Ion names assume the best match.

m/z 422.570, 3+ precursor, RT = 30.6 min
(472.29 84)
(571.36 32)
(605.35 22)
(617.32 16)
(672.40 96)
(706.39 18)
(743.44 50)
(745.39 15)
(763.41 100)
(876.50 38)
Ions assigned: 605.35 [y4], 706.39 [y5], 763.41 [y6], 876.50 [y7], 745.39 [y6-H2O]
First choice: FELLGTC(cam)K(cam)IK (less likely, 35%)

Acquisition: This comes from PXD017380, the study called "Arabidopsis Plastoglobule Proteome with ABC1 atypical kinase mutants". The sample was prepared from Arabidopsis thaliana. Sample details: strain: Col-0; time: 2.5 weeks growth; medium: soil, 16 hour photoperiod. Protein cleavage by trypsin. Instrument for these spectra: Q Exactive.